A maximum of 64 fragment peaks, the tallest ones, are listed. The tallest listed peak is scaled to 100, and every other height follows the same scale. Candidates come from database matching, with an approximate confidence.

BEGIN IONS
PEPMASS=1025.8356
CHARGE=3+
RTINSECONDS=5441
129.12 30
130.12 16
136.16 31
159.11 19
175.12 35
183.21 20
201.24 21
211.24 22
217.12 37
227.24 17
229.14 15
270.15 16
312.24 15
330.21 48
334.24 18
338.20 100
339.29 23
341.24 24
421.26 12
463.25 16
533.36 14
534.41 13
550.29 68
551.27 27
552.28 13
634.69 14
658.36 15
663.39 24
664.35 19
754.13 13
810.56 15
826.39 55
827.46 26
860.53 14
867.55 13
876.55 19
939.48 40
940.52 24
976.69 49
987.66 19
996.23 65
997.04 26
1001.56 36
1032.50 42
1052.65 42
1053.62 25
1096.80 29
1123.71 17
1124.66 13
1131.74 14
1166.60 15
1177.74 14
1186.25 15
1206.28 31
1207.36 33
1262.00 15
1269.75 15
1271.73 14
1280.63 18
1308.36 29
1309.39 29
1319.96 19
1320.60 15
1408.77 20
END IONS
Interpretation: TDLMGFGYSLPDQNKGNNALLYIPDYR
Reliability: 0.99
Modified residues: none
Formula: C138H207N35O43S
Calculated monoisotopic mass: 3074.4808 Da
Cleavages seen: 16 of 26
Protein: Roundabout guidance receptor 2 (Robo2, A0AAQ4VMV1)
Protein's organism: Mus musculus
Precursor neutral mass: 3074.485 Da
Order not fixed by the main ion series: T1-D2, G5-F6, Y8-L10, P11-K15, G16-N18
Annotated peaks: 136.16 (Y immonium), 175.12 (y1), 217.12 (b2), 227.24 (y3^2), 312.24 (b3-H2O), 330.21 (b3), 338.20 (y2), 550.29 (y4), 551.27 (y4 13C), 663.39 (y5), 826.39 (y6), 827.46 (y6 13C), 939.48 (y7), 940.52 (y7 13C), 976.69 (b18^2), 996.23 (y17^2), 1052.65 (y8), 1053.62 (y8 13C), 1123.71 (y9), 1124.66 (y9 13C), 1177.74 (y20^2), 1206.28 (y21^2), 1207.36 (b22^2), 1308.36 (y23^2), 1408.77 (y12)

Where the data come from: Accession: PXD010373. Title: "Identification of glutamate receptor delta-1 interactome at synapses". Sampled organism(s): Mus musculus. Recorded for this sample: strain: Swiss; material: brain synaptic membrane fraction; time: postnatal day 15; extract: immunoprecipitation, on-bead tryptic digest. Proteolytic enzyme: trypsin. Instrument and fragmentation method: Orbitrap Fusion Lumos, HCD. Fragment m/z values are accurate only to about 0.5.